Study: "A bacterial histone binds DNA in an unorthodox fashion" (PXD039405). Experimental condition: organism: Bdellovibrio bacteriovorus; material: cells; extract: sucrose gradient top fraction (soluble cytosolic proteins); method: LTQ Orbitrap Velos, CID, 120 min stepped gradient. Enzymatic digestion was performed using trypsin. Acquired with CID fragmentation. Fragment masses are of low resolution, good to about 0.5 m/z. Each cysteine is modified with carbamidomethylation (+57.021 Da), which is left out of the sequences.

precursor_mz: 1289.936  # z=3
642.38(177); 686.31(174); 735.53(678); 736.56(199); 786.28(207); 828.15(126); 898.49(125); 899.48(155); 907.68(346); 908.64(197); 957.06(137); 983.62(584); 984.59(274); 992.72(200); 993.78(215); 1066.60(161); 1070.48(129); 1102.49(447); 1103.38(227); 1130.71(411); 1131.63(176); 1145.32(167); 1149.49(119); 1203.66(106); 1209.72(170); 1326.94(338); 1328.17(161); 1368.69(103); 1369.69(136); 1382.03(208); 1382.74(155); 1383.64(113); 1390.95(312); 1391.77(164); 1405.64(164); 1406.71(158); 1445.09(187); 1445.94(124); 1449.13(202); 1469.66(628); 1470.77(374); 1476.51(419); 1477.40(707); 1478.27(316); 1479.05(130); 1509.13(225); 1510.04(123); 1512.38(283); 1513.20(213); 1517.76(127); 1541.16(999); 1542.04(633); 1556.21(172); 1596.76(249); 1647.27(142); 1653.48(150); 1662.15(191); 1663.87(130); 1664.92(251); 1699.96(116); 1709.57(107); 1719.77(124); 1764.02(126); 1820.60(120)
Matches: {"ETLSDNQGAGDQGLMFGYAVNETPELM[+15.9949]PLSIAMSHK": 0.90, "ETLSDNQGAGDQGLMFGYAVNETPELMPLSIAM[+15.9949]SHK": 0.05}
Modified residues: oxidation on M27
Explained intensity: 56%
Bonds covered: 18 of 35
Protein match: S-adenosylmethionine synthase (metK, Q6MPK2)
Species: Bdellovibrio bacteriovorus
Assigned peaks (best match):
642.38(177) b6-H2O; 686.31(174) y6; 735.53(678) y20+++ or y13++; 736.56(199) unknown; 786.28(207) y14++; 828.15(126) unknown; 898.49(125) b9-H2O; 899.48(155) b9-NH3; 907.68(346) y16++; 908.64(197) unknown; 957.06(137) y17++; 983.62(584) y9; 984.59(274) y9 isotope; 992.72(200) y18++; 993.78(215) unknown; 1066.60(161) unknown; 1070.48(129) b11-H2O or y30+++; 1102.49(447) y20++; 1103.38(227) unknown; 1130.71(411) y10; 1131.63(176) y10 isotope; 1145.32(167) unknown; 1149.49(119) b22++; 1203.66(106) unknown; 1209.72(170) unknown; 1326.94(338) y24++; 1328.17(161) unknown; 1368.69(103) b14-H2O; 1369.69(136) b26++ or b14-NH3; 1382.03(208) unknown; 1382.74(155) unknown; 1383.64(113) unknown; 1390.95(312) y25++; 1391.77(164) unknown; 1405.64(164) unknown; 1406.71(158) unknown; 1445.09(187) unknown; 1445.94(124) unknown; 1449.13(202) unknown; 1469.66(628) y13; 1470.77(374) y13 isotope; 1476.51(419) y27++; 1477.40(707) unknown; 1478.27(316) unknown; 1479.05(130) unknown; 1509.13(225) unknown; 1510.04(123) unknown; 1512.38(283) y28++; 1513.20(213) unknown; 1517.76(127) b15; 1541.16(999) y29++; 1542.04(633) unknown; 1556.21(172) unknown; 1596.76(249) unknown; 1647.27(142) unknown; 1653.48(150) unknown; 1662.15(191) y31++; 1663.87(130) unknown; 1664.92(251) b16; 1699.96(116) y15; 1709.57(107) unknown; 1719.77(124) y32++; 1764.02(126) unknown; 1820.60(120) unknown